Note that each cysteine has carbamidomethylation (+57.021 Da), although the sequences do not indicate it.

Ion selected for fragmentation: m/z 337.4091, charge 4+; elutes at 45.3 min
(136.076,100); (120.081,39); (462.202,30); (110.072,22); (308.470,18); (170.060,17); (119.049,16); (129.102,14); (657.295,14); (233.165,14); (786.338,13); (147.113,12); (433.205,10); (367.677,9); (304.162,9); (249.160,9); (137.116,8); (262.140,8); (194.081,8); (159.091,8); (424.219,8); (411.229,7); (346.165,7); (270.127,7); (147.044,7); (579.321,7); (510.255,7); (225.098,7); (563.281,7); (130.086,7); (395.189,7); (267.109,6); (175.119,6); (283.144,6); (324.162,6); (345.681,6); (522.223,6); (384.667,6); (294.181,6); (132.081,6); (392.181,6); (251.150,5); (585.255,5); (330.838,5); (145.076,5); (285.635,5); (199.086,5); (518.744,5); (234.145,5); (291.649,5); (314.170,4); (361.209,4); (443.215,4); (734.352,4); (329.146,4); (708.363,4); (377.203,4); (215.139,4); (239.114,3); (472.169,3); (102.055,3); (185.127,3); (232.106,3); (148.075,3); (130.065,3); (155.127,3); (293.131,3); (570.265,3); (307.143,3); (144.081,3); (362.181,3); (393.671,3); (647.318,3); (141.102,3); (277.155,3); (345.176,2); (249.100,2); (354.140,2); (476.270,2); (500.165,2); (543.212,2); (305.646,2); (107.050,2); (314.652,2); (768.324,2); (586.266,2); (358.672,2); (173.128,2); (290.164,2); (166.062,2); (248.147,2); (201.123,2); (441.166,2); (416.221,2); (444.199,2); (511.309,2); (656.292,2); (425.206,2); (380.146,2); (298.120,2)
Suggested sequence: YFLHQ(deam)SHEER (very high)
Cleavages seen: 9 of 9 | From protein: Ferritin heavy chain (FTH1, P02794) | Organism: Homo sapiens | Measured neutral mass: 1345.607 Da
Marked peaks:
136.076	Y immonium
120.081	F immonium
462.202	y7^2
110.072	H immonium
308.470	y7^3
657.295	y5
786.338	y6
433.205	y3
304.162	y2
424.219	b3
346.165	y8^3
225.098	int(SH)
395.189	y9^3
267.109	int(HQ(deam))
175.119	y1
283.144	a2
384.667	y6-H2O^2
251.150	int(LH)
285.635	y4^2
518.744	y8^2
239.114	int(HQ(deam)-CO)
102.055	E immonium
293.131	b2-H2O
570.265	y4
393.671	y6^2
354.140	int(HQ(deam)S)
768.324	y6-H2O

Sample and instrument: Organism(s): Homo sapiens. The proteins were cleaved with trypsin. MS2 fragmentation method: HCD.